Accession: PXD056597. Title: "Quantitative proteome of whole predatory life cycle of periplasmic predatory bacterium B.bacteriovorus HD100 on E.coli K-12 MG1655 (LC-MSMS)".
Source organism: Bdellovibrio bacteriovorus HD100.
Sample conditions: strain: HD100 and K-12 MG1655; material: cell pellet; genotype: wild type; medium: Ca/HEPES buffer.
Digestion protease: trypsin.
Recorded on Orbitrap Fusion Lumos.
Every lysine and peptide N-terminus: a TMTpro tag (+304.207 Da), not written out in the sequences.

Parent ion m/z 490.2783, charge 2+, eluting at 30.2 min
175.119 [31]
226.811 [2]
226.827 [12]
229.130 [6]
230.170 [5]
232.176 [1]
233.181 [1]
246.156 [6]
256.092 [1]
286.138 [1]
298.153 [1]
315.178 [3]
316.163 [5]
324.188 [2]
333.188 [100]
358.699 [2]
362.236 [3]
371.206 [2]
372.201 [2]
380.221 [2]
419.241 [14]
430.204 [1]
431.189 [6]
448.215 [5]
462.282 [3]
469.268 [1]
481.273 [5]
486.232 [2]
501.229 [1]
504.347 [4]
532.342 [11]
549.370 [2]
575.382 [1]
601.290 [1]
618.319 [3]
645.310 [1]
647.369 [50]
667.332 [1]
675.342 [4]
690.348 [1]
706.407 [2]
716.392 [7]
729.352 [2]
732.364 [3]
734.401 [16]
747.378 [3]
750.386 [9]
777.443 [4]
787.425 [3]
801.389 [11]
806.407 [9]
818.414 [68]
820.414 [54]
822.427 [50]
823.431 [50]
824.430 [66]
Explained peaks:
ion	m/z
y3	333.188
b4	647.369
y1	175.119
b5	734.401
b3	532.342
b5-H2O	716.392
y4-NH3	431.189
y2	246.156
y2-NH3	229.130
p-H2O^2	481.273
y4	448.215
y3-NH3	316.163
a3	504.347
b1	362.236
y6	618.319
b6-H2O	787.425
y3-H2O	315.178
a5	706.407
y6-NH3	601.290
int(GLD)	286.138
y4-H2O	430.204
ID: GGLDSAR 95%
Formula: C34[13C]7H71N11[15N]2O14
Mass error: +0.2 ppm
Species: Bdellovibrio bacteriovorus
Precursor neutral mass: 978.542 Da
Order not shown by the fragments: G2-L3